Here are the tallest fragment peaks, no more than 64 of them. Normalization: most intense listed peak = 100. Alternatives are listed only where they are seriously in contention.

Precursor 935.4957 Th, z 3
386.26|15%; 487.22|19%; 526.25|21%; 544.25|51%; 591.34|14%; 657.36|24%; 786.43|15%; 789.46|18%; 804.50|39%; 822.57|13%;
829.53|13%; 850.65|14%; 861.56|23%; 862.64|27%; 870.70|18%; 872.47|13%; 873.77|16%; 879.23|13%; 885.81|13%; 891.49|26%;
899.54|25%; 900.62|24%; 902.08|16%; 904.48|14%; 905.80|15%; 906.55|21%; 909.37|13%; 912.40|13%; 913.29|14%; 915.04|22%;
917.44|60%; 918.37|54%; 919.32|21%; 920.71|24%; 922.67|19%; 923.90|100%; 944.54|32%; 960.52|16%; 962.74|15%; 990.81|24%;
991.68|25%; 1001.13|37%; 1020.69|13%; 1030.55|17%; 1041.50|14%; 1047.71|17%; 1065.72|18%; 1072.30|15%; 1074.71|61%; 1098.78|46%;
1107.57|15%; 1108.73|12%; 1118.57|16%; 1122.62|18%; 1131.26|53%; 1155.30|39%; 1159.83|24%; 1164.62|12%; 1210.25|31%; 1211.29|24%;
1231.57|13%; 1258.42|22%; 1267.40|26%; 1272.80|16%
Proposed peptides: {"SNYLLNTGLAAIEEADLVLFIGTNPR": "90%"}
PTMs: none | Formula: C126H202N32O40 | Calculated monoisotopic mass: 2803.4756 Da
Marked peaks: 1074.71 -> b(20)²⁺; 917.44 -> y(8); 1131.26 -> b(21)²⁺; 544.25 -> y(5); 804.50 -> y(7); 1001.13 -> b(19)²⁺; 944.54 -> b(18)²⁺; 1210.25 -> b(23)²⁺; 1267.40 -> b(24)²⁺; 899.54 -> y(8)-H2O; 657.36 -> y(6); 1159.83 -> b(22)²⁺; 915.04 -> y(17)²⁺; 526.25 -> y(5)-H2O; 487.22 -> y(4); 1065.72 -> b(20)-H2O²⁺; 1047.71 -> b(10); 1030.55 -> b(10)-NH3; 1118.57 -> b(11); 386.26 -> y(3); 1107.57 -> y(21)²⁺; 786.43 -> y(7)-H2O; 591.34 -> b(5); 829.53 -> b(16)-H2O²⁺; 1231.57 -> b(12)

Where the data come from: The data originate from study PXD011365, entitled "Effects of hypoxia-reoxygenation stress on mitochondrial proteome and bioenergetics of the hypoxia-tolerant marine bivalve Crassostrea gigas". Organism: Magallana gigas. Experimental condition: material: gill mitochondria; extract: phosphoprotein-enriched mitochondrial proteins. Protease used: trypsin. MS2 resolution: low (0.5 m/z tolerance).